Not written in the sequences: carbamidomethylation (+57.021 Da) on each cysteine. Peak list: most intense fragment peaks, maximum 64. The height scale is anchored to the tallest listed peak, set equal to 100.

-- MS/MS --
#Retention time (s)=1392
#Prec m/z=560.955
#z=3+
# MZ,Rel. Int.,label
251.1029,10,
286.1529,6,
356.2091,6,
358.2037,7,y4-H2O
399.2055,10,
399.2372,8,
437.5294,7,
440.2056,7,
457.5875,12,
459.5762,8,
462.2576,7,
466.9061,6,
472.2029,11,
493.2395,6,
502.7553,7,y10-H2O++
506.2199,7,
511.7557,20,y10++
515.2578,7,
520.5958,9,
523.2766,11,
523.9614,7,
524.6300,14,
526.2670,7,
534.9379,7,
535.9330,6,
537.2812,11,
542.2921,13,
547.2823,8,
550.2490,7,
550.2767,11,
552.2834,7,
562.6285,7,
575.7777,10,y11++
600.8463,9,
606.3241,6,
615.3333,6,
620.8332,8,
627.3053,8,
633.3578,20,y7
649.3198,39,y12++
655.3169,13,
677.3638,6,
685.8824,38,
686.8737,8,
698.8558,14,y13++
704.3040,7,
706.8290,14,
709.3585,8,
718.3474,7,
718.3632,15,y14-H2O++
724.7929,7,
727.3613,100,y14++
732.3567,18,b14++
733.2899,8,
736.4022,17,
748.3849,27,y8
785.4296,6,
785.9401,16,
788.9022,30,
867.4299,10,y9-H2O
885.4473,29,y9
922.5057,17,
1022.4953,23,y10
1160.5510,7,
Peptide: NLGVFQHHDGVTGTAK, firm
Mods: none; Formula: C73H113N23O23; Calculated mass: 1679.8380 Da; Matched intensity: 41%; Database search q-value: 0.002; Precursor neutral mass: 1679.843 Da; Order not shown by the fragments: N1-L2, G10-T14, A15-K16

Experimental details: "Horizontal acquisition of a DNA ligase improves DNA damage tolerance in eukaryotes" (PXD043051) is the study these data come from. Species of origin: Adineta vaga. Soluble protein extraction by Dounce lysis, dialysis, FASP tryptic digestion, nanoUHPLC (C18 25 cm) on timsTOF Pro (Bruker) nanoLC-MS/MS. The sample: material: whole animal soluble protein extract. Enzyme used for proteolysis: trypsin. Acquisition instrument: timsTOF Pro.